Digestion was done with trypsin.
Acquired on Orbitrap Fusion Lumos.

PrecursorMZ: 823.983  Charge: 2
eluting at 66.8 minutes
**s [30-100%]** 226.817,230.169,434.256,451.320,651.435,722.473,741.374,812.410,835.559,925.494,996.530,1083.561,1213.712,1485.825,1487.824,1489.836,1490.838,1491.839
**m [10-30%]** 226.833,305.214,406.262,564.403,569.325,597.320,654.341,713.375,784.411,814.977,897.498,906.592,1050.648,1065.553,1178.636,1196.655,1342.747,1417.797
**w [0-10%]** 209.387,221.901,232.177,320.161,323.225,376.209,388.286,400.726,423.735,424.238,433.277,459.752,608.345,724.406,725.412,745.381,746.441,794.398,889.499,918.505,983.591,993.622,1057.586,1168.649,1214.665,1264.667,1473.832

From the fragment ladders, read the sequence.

The neutral mass is 1645.951 Da for the 2+ precursor at m/z 823.983.

y series, C-terminal end first, starting from the mass of water plus a proton (19.018):
y1 451.320: +432.302 = K(+304.21)
y2 564.403: +113.083 = L/I
y3 651.435: +87.032 = S
y4 722.473: +71.038 = A
y5 835.559: +113.086 = L/I
y6 906.592: +71.033 = A
y7 993.622: +87.030 = S
y8 1050.648: +57.026 = G
y9 1213.712: +163.064 = Y
From the final y ion to the whole peptide (MH+): 433.25 = E with the terminal +304.21

Beginning at a proton (1.007), read the b ions from the N-terminus:
b1 434.256: +433.249 = E with the terminal +304.21
b2 597.320: +163.064 = Y
b3 654.341: +57.021 = G
b4 741.374: +87.033 = S
b5 812.410: +71.036 = A
b6 925.494: +113.084 = L/I
b7 996.530: +71.036 = A
b8 1083.561: +87.031 = S
b9 1196.655: +113.094 = L/I
MH+ - H2O - last b ion: 432.29 = K(+304.21)

The matching sequence is (+304.21)-EYGSAIASLK(+304.21), which has a calculated mass of 1645.954 Da. The ladders do not distinguish L from I.

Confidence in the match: 99%
Fragment matches: tag ion at 305.214, a1 at 406.262, b1 at 434.256, y1 at 451.320, y2 at 564.403, a2 at 569.325, b2 at 597.320, y3 at 651.435, b3 at 654.341, a4 at 713.375, y4 at 722.473, b4 at 741.374, a5 at 784.411, b5-H2O at 794.398, b5 at 812.410, precursor-H2O++ at 814.977, y5 at 835.559, a6 at 897.498, y6 at 906.592, b6 at 925.494, y7 at 993.622, b7 at 996.530, y8 at 1050.648, b8-H2O at 1065.553, b8 at 1083.561, a9 at 1168.649, b9-H2O at 1178.636, b9 at 1196.655, y9 at 1213.712